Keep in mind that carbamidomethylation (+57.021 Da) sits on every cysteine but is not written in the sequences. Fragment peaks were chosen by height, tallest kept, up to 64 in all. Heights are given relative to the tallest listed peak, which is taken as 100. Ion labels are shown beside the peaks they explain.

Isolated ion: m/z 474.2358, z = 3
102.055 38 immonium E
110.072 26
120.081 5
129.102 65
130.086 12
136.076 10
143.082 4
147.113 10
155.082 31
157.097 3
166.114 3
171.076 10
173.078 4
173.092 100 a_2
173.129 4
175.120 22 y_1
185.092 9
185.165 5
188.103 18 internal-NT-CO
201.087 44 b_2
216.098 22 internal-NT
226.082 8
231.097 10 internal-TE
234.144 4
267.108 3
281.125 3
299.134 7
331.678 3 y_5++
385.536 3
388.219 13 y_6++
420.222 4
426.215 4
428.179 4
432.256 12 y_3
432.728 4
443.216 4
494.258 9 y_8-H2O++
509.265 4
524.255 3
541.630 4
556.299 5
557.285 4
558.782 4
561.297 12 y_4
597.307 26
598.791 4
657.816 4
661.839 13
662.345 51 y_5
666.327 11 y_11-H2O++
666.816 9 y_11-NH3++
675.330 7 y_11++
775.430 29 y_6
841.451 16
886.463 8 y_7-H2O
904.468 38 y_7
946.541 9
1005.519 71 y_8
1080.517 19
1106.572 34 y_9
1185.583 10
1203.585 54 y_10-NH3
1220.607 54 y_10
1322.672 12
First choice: AENTTELTEKER
Estimated probability: 99%
Alternatives: none found
Modified residues: none
Calculated mass: 1419.6842 Da
Mass error: +1.0 ppm
Share of listed intensity explained: 63%
Backbone bonds with an ion: 10 of 11
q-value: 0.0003
Protein match: PCI domain-containing protein (NEMVEDRAFT_v1g189928, A7SHI2)
Measured neutral mass: 1419.686 Da

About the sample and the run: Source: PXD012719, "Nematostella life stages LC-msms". Source organism: Nematostella vectensis. The sample was digested using trypsin. Data acquired on Q Exactive. Fragments with a clear isotope pattern were recalculated as singly charged ions.